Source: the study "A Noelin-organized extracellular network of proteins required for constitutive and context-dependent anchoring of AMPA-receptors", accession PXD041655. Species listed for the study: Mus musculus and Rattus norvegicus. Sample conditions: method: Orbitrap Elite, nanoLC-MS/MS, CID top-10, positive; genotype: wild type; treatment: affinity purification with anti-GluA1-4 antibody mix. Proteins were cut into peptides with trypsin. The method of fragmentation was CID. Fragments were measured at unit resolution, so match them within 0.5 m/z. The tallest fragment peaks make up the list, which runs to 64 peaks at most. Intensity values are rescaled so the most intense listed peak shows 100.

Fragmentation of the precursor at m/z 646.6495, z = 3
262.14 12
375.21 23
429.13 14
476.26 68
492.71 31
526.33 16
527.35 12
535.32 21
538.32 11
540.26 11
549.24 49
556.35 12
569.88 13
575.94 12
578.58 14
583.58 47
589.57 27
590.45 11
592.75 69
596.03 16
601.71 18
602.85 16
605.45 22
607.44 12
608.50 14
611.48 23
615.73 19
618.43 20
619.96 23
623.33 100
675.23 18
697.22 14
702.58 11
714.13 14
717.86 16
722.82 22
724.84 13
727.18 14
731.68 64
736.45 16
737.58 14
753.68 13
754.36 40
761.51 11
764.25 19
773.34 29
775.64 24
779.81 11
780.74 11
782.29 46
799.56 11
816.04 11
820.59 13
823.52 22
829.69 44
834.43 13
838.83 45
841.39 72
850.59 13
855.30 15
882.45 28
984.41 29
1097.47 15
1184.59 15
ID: GFHTIPS(+27.99)TDISMFTLSR (toss-up) or GFHTIPST(+27.99)DISMFTLSR (long shot)
From protein: Voltage-dependent calcium channel gamma-3 subunit (Cacng3, Q9JJV5); Protein positions: 253-269; Protein's organism: Mus musculus; Observed mass: 1936.927 Da
Interpreted peaks (first sequence):
  262.14 y_2
  375.21 y_3
  476.26 y_4
  492.71 b_9++
  535.32 y_9++
  540.26 b_10-H2O++
  549.24 b_10++
  556.35 b_5
  592.75 b_11++
  623.33 y_5
  722.82 b_13-H2O++
  731.68 b_13++
  754.36 y_6
  773.34 b_14-H2O++
  782.29 b_14++
  838.83 b_15++
  841.39 y_7
  882.45 b_16++
  984.41 b_9
  1097.47 b_10
  1184.59 b_11